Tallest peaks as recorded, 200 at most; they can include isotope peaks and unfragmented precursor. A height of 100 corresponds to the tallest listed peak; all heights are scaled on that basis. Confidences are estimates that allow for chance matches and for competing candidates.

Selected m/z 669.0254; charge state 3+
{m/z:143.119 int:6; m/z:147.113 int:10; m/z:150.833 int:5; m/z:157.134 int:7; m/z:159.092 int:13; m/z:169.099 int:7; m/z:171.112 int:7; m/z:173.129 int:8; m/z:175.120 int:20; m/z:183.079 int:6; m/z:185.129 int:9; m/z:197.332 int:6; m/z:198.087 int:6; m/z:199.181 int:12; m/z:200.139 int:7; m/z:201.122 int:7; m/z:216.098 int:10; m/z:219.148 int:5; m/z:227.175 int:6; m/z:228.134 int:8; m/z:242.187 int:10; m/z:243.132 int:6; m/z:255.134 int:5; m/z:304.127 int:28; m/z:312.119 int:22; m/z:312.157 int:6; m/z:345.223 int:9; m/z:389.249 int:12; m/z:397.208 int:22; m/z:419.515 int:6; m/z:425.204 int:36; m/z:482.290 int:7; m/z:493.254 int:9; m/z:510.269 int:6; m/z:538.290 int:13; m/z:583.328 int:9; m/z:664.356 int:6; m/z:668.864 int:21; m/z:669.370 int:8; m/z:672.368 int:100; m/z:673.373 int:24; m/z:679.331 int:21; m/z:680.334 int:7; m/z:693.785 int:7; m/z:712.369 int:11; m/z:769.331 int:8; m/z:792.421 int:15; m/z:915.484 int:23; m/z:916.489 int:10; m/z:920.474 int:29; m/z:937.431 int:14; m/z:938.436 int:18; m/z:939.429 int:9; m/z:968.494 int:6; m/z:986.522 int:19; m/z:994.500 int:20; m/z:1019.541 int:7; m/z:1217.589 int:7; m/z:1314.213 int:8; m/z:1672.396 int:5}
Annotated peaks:
ion	m/z
y1 +R	175.120
y3 +TL	389.249
y6 +PAD	672.368
y9 +GSV	915.484
y10 +A	986.522
b4	493.254
b5 +W	679.331
b6 +L	792.421
b7 +Q	920.474
b8 +V	1019.541
b8++	510.269
b11-NH3	1217.589
VA-CO internal	143.119
PA internal	169.099
VA internal	171.112
AGS-H2O internal	198.087
QV-CO internal	200.139
AGS internal	216.098
QV internal	228.134
imm(W)	159.092
y6 13C	673.373
b5 13C	680.334
y9 13C	916.489
Best candidate: NHLQWLQVAGSVPADTLR
Confidence: firm, 98%
Modifications: none | Chemical formula: C89H141N27O26 | Mass error: +0.1 ppm | Explained intensity: 48% | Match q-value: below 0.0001 | Protein: Hexosaminidase D (HEXD, A6QNR0) | Measured neutral mass: 2004.054 Da

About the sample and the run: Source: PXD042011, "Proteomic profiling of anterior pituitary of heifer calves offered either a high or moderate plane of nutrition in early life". The biological material was derived from Bos taurus. The sample: material: anterior pituitary; time: 21 weeks of age. Proteolytic enzyme: trypsin. Spectra from Q Exactive HF, fragmentation method HCD.